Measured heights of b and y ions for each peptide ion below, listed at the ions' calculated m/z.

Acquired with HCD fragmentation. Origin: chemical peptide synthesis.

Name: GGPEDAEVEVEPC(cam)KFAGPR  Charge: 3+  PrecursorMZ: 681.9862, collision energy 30
	115.050 = 29 b2
	212.103 = 143 b3
	329.193 = 57 y3
	341.146 = 100 b4
	400.230 = 71 y4
	418.216 = 14 y7^2
	456.173 = 71 b5
	466.742 = 528 y8^2
	527.210 = 43 b6
	531.263 = 71 y9^2
	547.299 = 128 y5
	580.798 = 185 y10^2
	645.319 = 300 y11^2
	656.252 = 43 b7
	675.394 = 57 y6
	694.853 = 442 y12^2
	755.321 = 14 b8
	759.375 = 485 y13^2
	794.893 = 528 y14^2
	835.424 = 57 y7
	852.406 = 999 y15^2
	884.363 = 14 b9
	916.928 = 428 y16^2
	932.477 = 770 y8
	965.454 = 100 y17^2
	1061.520 = 257 y9
	1160.588 = 128 y10
	1289.631 = 114 y11
	1388.699 = 14 y12

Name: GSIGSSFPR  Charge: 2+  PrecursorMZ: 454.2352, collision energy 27
	145.061 = 30 b2
	175.119 = 10 y1
	258.145 = 20 b3
	272.172 = 40 y2
	297.156 = 10 y5^2
	315.166 = 30 b4
	382.208 = 60 y7^2
	419.240 = 40 y3
	506.272 = 110 y4
	593.304 = 220 y5
	650.326 = 999 y6
	763.410 = 80 y7

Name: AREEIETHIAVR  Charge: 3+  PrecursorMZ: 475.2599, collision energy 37
	175.119 = 360 y1
	228.146 = 40 b2
	243.619 = 10 b4^2
	274.187 = 70 y2
	298.187 = 270 y5^2
	345.224 = 689 y3
	348.711 = 80 y6^2
	357.188 = 50 b3
	415.206 = 10 b7^2
	458.309 = 999 y4
	483.736 = 100 b8^2
	486.231 = 460 b4
	540.278 = 10 b9^2
	575.796 = 20 b10^2
	595.367 = 250 y5
	599.315 = 230 b5
	696.415 = 110 y6
	728.357 = 390 b6
	825.458 = 50 y7
	829.405 = 240 b7
	966.464 = 30 b8

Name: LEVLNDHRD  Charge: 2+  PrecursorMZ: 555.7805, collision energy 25
	134.045 = 20 y1
	243.134 = 919 b2
	290.146 = 80 y2
	328.641 = 30 y5^2
	342.202 = 480 b3
	385.183 = 130 y6^2
	427.205 = 310 y3
	434.717 = 999 y7^2
	455.286 = 70 b4
	489.262 = 150 b8^2
	499.239 = 340 y8^2
	542.232 = 160 y4
	569.329 = 20 b5
	656.275 = 629 y5
	684.356 = 70 b6
	769.359 = 709 y6
	821.415 = 40 b7
	868.427 = 659 y7
	997.470 = 90 y8

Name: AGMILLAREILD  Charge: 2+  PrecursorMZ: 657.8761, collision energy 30
	134.045 = 40 y1
	247.129 = 450 y2
	260.106 = 649 b3
	373.190 = 450 b4
	413.752 = 90 b8^2
	415.243 = 60 y7^2
	478.273 = 130 b9^2
	486.274 = 200 b5
	599.359 = 70 b6
	645.357 = 210 y5
	716.394 = 679 y6
	826.497 = 70 b8
	829.478 = 809 y7
	942.562 = 999 y8
	955.539 = 549 b9
	1055.646 = 190 y9
	1068.623 = 509 b10

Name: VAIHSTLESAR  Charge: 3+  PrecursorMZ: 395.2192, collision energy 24
	167.098 = 40 y3^2
	171.113 = 140 b2
	175.119 = 150 y1
	211.132 = 10 b4^2
	231.619 = 20 y4^2
	246.156 = 100 y2
	288.161 = 40 y5^2
	305.171 = 20 b6^2
	333.188 = 829 y3
	421.256 = 80 b4
	426.235 = 20 b8^2
	450.730 = 699 y8^2
	462.231 = 999 y4
	507.272 = 360 y9^2
	508.288 = 50 b5
	542.791 = 999 y10^2
	575.315 = 340 y5
	609.336 = 270 b6
	676.362 = 170 y6
	722.420 = 140 b7
	763.394 = 450 y7
	851.462 = 20 b8
	900.453 = 80 y8

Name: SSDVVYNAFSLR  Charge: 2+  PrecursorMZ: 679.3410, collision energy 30
	175.071 = 40 b2
	175.119 = 40 y1
	288.203 = 20 y2
	290.098 = 519 b3
	375.235 = 80 y3
	389.167 = 310 b4
	488.235 = 90 b5
	522.303 = 100 y4
	593.341 = 120 y5
	707.383 = 320 y6
	836.378 = 20 b8
	870.447 = 999 y7
	969.515 = 709 y8
	1068.584 = 100 y9
	1183.611 = 70 y10

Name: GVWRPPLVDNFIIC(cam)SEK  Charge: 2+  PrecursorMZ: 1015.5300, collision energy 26
	499.278 = 999 b4
	523.218 = 999 y4
	636.302 = 500 y5
	1010.498 = 500 y8
	1020.562 = 999 b9

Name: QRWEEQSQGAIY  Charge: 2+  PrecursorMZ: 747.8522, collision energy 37
	182.081 = 500 y1
	285.167 = 440 b2
	295.165 = 330 y2
	429.199 = 240 b6^2
	472.715 = 200 b7^2
	565.255 = 420 b9^2
	600.289 = 659 b4
	729.331 = 999 b5
	857.390 = 729 b6
	944.422 = 420 b7
	1072.481 = 220 b8
	1129.502 = 519 b9
	1200.539 = 569 b10